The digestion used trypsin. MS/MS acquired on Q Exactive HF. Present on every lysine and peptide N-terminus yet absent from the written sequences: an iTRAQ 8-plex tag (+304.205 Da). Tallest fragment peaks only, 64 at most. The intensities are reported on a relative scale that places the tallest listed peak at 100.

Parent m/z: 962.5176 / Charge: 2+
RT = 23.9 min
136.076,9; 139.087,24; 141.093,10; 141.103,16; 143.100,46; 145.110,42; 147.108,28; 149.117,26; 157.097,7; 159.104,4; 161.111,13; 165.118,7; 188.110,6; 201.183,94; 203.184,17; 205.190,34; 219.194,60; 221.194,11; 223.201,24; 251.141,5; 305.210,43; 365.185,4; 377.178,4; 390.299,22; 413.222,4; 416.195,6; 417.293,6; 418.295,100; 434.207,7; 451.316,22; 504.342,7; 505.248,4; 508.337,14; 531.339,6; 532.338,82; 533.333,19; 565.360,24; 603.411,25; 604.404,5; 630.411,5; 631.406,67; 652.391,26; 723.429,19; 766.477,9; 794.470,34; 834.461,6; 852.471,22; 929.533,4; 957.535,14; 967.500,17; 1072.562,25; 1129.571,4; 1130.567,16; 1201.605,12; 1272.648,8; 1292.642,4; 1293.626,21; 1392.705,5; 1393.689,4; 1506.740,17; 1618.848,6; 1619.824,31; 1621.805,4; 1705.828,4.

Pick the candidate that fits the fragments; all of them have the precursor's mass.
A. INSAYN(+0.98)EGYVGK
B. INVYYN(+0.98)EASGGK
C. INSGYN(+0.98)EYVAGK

INVYYN(+0.98)EASGGK, choice B.

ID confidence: confident
Peaks accounted for:
451.316  y1
508.337  y2
565.360  y3
652.391  y4
723.429  y5
852.471  y6
967.500  y7
1130.567  y8
1293.626  y9
1392.705  y10
1506.740  y11
418.295  b1
532.338  b2
631.406  b3
794.470  b4
957.535  b5
1072.562  b6
1201.605  b7
1272.648  b8
834.461  y6-H2O
390.299  a1
504.342  a2
603.411  a3
766.477  a4
929.533  a5
377.178  NVY internal
136.076  Imm-Y
305.210  tag ion